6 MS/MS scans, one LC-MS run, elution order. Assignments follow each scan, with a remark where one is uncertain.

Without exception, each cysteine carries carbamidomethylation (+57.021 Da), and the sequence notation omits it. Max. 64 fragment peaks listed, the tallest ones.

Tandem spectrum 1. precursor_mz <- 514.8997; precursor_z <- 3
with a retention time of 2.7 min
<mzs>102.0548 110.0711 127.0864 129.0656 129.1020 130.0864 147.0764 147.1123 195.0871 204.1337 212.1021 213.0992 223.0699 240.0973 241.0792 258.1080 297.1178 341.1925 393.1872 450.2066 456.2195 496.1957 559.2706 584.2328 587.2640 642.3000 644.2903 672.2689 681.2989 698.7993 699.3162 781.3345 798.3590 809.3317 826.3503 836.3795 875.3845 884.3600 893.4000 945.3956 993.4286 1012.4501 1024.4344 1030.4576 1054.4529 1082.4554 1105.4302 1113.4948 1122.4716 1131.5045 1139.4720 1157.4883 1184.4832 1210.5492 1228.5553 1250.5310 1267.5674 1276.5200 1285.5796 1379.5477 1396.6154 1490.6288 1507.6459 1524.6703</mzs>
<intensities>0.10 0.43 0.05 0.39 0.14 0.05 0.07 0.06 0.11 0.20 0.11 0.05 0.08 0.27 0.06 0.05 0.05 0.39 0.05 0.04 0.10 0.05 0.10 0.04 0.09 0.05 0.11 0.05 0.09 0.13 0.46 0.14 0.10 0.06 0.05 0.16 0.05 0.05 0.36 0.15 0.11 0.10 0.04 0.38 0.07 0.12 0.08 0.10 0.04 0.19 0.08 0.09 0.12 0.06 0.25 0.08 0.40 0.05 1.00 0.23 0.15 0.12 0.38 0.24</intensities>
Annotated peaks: 147.1123 -> y1, 204.1337 -> y2, 341.1925 -> y3, 456.2195 -> y4, 642.3000 -> y5, 699.3162 -> y6, 836.3795 -> y7, 893.4000 -> y8, 1030.4576 -> y9, 1131.5045 -> y10, 1228.5553 -> y11, 1285.5796 -> y12, 258.1080 -> b2, 129.1020 -> y1-18, 130.0864 -> y1-17, 875.3845 -> y8-18, 1012.4501 -> y9-18, 1113.4948 -> y10-18, 1210.5492 -> y11-18, 1267.5674 -> y12-18, 1396.6154 -> y13-17, 240.0973 -> b2-18, 241.0792 -> b2-17, 297.1178 -> b3-18, 826.3503 -> b8-18, 884.3600 -> b9-17, 1184.4832 -> b11-18, 1379.5477 -> b13-17, 102.0548 -> a1, 195.0871 -> HG internal, 393.1872 -> GPTH internal, 496.1957 -> HGWD internal, 587.2640 -> PTHGHG internal, 110.0711 -> imm H
Hits:
- EQGPTHGHGWDHGK (prob. 98%)
Theoretical neutral mass: 1541.6760 Da | Mass error: +0.8 ppm

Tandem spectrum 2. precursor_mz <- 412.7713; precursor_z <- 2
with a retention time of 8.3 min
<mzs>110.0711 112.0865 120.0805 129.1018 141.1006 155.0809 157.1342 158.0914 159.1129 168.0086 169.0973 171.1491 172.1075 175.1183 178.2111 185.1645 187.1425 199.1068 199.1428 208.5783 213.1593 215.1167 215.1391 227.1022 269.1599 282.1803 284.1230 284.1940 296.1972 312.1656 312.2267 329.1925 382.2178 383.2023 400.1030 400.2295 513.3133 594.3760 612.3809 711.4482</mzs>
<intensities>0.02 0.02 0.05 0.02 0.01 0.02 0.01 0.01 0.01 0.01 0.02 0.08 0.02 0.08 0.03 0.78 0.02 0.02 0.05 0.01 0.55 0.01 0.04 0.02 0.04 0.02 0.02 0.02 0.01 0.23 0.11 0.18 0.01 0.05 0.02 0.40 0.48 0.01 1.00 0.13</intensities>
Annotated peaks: 175.1183 -> y1, 329.1925 -> y3, 400.2295 -> y4, 513.3133 -> y5, 612.3809 -> y6, 711.4482 -> y7, 213.1593 -> b2, 312.2267 -> b3, 158.0914 -> y1-17, 312.1656 -> y3-17, 382.2178 -> y4-18, 383.2023 -> y4-17, 185.1645 -> a2, 141.1006 -> AP-28 internal, 155.0809 -> PG internal, 169.0973 -> AP internal, 171.1491 -> VV-28 internal, 199.1428 -> VV internal, 282.1803 -> IAP internal, 284.1940 -> VIA internal, 112.0865 -> imm R-17
Hits:
- IVVIAPGR (prob. 99%)
Theoretical neutral mass: 823.5280 Da | Mass error: +0.1 ppm

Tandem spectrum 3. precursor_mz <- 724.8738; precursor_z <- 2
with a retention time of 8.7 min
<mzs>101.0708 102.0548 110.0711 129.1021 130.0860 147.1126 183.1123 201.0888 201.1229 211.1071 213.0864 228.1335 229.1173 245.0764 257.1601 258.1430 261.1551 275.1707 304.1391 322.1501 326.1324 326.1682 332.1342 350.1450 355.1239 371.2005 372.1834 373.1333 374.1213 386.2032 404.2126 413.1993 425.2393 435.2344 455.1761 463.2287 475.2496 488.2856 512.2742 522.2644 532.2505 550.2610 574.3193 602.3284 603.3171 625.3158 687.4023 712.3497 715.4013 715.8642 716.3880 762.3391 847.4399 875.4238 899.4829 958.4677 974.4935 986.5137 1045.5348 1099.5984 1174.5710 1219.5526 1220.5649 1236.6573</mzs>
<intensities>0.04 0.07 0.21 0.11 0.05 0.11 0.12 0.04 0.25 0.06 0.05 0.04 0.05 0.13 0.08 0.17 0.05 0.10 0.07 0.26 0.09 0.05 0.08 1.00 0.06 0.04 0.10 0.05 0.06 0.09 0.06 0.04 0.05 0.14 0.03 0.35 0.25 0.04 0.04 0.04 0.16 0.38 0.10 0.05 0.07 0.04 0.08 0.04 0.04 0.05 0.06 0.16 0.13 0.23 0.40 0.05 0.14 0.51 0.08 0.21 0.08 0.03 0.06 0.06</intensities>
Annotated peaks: 147.1126 -> y1, 404.2126 -> y3, 475.2496 -> y4, 574.3193 -> y5, 228.1335 -> b2, 875.4238 -> b8, 974.4935 -> b9, 1045.5348 -> b10, 129.1021 -> y1-18, 130.0860 -> y1-17, 258.1430 -> y2-18, 386.2032 -> y3-18, 211.1071 -> b2-17, 101.0708 -> a1, 715.8642 -> precursor-18(2+), 102.0548 -> imm E
Hits:
- QVLKGM[+15.9949]SDVAQEK (prob. 45%)
- QVLKGM[+15.9949]SDVAEQK (prob. 40%)
The order of two neighbouring residues is in doubt.

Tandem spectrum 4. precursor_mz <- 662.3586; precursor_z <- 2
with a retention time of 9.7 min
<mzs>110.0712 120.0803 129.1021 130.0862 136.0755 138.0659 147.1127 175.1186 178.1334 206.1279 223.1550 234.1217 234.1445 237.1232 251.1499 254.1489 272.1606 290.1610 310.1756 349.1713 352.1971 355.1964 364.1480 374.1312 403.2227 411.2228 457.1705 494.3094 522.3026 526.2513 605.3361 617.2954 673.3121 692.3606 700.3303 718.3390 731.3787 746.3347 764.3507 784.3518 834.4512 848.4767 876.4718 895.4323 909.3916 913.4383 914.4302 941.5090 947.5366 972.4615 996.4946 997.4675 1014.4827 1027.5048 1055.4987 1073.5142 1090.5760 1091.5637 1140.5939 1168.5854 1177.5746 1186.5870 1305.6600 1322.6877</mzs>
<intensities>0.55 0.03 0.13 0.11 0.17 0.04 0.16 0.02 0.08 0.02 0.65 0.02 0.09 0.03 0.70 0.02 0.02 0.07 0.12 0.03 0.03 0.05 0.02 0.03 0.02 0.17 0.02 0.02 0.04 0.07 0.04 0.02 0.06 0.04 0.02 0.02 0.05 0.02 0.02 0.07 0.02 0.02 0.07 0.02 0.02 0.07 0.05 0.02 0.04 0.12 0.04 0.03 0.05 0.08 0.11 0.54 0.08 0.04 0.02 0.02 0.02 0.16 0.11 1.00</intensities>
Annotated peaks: 147.1127 -> y1, 234.1445 -> y2, 349.1713 -> y3, 834.4512 -> y8, 947.5366 -> y9, 692.3606 -> b6, 403.2227 -> b7(2+), 876.4718 -> b8, 1090.5760 -> b10, 129.1021 -> y1-18, 130.0862 -> y1-17, 848.4767 -> a8, 136.0755 -> imm Y
Hits:
- RGYIAMLAVDSK (prob. 90%)
Theoretical neutral mass: 1322.7017 Da | Mass error: +0.7 ppm

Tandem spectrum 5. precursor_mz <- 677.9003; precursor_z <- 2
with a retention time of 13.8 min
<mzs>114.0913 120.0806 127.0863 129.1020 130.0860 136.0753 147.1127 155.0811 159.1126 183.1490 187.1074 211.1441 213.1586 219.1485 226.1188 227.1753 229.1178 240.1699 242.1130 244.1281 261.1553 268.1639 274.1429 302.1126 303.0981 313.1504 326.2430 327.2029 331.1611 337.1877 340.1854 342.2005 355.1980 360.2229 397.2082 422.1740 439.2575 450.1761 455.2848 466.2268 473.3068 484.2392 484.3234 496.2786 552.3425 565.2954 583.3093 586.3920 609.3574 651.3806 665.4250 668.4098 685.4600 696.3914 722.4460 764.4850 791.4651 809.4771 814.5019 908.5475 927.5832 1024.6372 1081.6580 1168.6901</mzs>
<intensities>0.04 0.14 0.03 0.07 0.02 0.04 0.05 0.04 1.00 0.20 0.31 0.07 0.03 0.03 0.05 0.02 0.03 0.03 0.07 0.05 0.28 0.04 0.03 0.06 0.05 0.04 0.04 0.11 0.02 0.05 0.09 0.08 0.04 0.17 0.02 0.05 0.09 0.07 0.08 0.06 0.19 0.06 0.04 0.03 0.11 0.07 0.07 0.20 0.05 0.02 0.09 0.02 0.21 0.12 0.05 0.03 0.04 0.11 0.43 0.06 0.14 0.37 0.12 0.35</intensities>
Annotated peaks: 147.1127 -> y1, 261.1553 -> y2, 360.2229 -> y3, 473.3068 -> y4, 586.3920 -> y5, 685.4600 -> y6, 814.5019 -> y7, 927.5832 -> y8, 1024.6372 -> y9, 1081.6580 -> y10, 1168.6901 -> y11, 187.1074 -> b2, 274.1429 -> b3, 331.1611 -> b4, 129.1020 -> y1-18, 130.0860 -> y1-17, 244.1281 -> y2-17, 313.1504 -> b4-18, 159.1126 -> a2, 127.0863 -> GP-28 internal, 155.0811 -> GP internal, 183.1490 -> PI-28 internal, 211.1441 -> PI internal, 213.1586 -> VL internal, 227.1753 -> LL internal, 229.1178 -> EV internal, 242.1130 -> SGP internal, 268.1639 -> GPI internal, 326.2430 -> VLL internal, 327.2029 -> LVN internal, 340.1854 -> PIE internal, 342.2005 -> IEV internal, 355.1980 -> SGPI internal, 397.2082 -> GPIE internal, 439.2575 -> PIEV internal, 455.2848 -> IEVL internal, 552.3425 -> PIEVL internal, 665.4250 -> PIEVLL internal
Hits:
- SVSGPIEVLLVNK (prob. 99%)
Theoretical neutral mass: 1353.7868 Da | Mass error: -0.5 ppm

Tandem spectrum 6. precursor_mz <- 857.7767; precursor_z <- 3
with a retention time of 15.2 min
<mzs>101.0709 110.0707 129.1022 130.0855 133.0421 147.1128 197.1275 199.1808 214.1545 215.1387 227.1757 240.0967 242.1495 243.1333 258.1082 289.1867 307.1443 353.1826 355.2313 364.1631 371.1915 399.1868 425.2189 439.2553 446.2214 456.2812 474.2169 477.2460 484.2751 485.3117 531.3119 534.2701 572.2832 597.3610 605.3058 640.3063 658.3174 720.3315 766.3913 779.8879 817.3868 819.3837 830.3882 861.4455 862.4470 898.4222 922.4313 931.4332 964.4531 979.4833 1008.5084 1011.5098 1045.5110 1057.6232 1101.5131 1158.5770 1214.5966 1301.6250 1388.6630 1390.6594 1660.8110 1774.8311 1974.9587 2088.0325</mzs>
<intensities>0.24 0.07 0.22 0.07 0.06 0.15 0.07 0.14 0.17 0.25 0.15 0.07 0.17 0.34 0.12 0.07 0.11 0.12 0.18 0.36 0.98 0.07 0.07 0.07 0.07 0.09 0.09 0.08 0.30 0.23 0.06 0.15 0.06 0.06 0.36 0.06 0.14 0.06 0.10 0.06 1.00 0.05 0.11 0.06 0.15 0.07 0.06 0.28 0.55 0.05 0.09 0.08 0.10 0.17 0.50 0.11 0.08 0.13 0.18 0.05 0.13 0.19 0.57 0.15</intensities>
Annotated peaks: 147.1128 -> y1, 307.1443 -> y2, 364.1631 -> y3, 477.2460 -> y4, 534.2701 -> y5, 605.3058 -> y6, 720.3315 -> y7, 817.3868 -> y8, 964.4531 -> y9, 1101.5131 -> y10, 1214.5966 -> y11, 1301.6250 -> y12, 1388.6630 -> y13, 779.8879 -> y15(2+), 1774.8311 -> y17, 931.4332 -> y18(2+), 1974.9587 -> y19, 2088.0325 -> y20, 243.1333 -> b2, 371.1915 -> b3, 484.2751 -> b4, 597.3610 -> b5, 129.1022 -> y1-18, 130.0855 -> y1-17, 474.2169 -> y9-17(2+), 922.4313 -> y18-18(2+), 353.1826 -> b3-18, 215.1387 -> a2, 456.2812 -> a4, 199.1808 -> LI-28 internal, 214.1545 -> QL-28 internal, 227.1757 -> LI internal, 240.0967 -> EQ-18 internal, 242.1495 -> QL internal, 258.1082 -> EQ internal, 355.2313 -> QLI internal, 101.0709 -> imm Q, 110.0707 -> imm H, 133.0421 -> imm C(cam)
Hits:
- LEQLILSDTGISSLHFPDAGIGCK (prob. 99%)
Theoretical neutral mass: 2570.3050 Da | Mass error: +1.3 ppm

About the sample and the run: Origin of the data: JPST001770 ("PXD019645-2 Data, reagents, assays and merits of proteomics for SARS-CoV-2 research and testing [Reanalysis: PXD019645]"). Digestion was done with trypsin. MS/MS acquired on Orbitrap Fusion Lumos.